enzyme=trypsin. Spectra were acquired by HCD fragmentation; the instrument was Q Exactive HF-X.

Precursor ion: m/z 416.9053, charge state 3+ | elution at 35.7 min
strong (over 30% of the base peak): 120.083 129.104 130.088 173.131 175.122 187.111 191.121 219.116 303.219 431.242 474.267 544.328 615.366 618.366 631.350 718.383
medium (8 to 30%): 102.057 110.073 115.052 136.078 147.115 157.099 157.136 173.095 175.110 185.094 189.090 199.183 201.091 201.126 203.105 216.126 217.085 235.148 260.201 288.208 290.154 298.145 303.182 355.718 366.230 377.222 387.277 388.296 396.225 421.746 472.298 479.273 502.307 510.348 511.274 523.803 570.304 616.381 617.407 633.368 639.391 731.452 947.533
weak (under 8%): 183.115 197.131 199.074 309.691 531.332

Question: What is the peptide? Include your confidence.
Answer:
- TTVSELSLDKR | 0.99

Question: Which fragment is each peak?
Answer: [(175.122, "y1"), (303.219, "y2"), (531.332, "y4"), (618.366, "y5"), (731.452, "y6"), (366.230, "y6^2"), (947.533, "y8"), (474.267, "y8^2"), (523.803, "y9^2"), (203.105, "b2"), (421.746, "y7-18^2"), (185.094, "b2-18"), (175.110, "a2"), (102.057, "imm(E)")]